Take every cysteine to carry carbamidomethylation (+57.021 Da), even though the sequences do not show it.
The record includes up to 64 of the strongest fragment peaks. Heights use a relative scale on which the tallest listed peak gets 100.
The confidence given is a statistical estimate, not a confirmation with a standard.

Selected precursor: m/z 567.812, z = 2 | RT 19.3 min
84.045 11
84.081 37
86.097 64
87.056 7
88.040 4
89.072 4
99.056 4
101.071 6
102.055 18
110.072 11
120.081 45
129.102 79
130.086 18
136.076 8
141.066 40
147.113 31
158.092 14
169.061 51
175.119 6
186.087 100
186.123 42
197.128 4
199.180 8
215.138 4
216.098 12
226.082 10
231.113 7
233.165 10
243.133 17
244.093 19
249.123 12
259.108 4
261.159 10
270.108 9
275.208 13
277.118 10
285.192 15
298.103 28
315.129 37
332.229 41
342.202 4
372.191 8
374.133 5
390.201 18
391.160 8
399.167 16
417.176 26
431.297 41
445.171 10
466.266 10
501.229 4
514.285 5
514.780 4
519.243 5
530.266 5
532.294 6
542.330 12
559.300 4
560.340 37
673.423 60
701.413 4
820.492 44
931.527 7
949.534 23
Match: ANEFLEVGKK
Assignment confidence: confident
PTMs: none; Theoretical neutral mass: 1133.6081 Da; Bond coverage: 9 of 9; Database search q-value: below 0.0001; Protein: Eukaryotic translation initiation factor 3 subunit A (EIF3A, Q14152); Organism: Homo sapiens; Observed mass: 1133.609 Da
Assignments: 84.045 E-H2O immonium, 84.081 K-NH3 immonium, 86.097 L/I immonium, 87.056 N immonium, 102.055 E immonium, 120.081 F immonium, 129.102 y1-H2O+, 130.086 y1-NH3+, 147.113 y1+, 158.092 a2+, 169.061 b2-NH3+, 186.087 b2+, 186.123 GK internal, 215.138 LE-CO internal, 216.098 NE-CO internal, 226.082 NE-H2O internal, 233.165 FL-CO internal, 243.133 LE internal, 244.093 NE internal, 249.123 EF-CO internal, 259.108 EF-H2O internal, 261.159 FL internal, 275.208 y2+, 277.118 EF internal, 285.192 VGK internal, 298.103 b3-NH3+, 315.129 b3+, 332.229 y3+, 342.202 LEV internal, 372.191 EFL-H2O internal, 390.201 EFL internal, 391.160 NEF internal, 431.297 y4+, 445.171 b4-NH3+, 466.266 y8-H2O++, 519.243 EFLE internal, 532.294 y9++, 542.330 y5-H2O+, 559.300 precursor-NH3++, 560.340 y5+, 673.423 y6+, 820.492 y7+, 931.527 y8-H2O+, 949.534 y8+

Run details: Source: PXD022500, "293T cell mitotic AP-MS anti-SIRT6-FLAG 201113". Species sampled: Homo sapiens. Recorded for this sample: strain: HEK293T; material: cells; treatment: paclitaxel (mitotic arrest); time: mitosis; medium: DMEM with 10% fetal bovine serum; extract: anti-FLAG immunoprecipitation, in-gel digest. Protease: trypsin. Fragmentation: HCD; instrument: Q Exactive HF.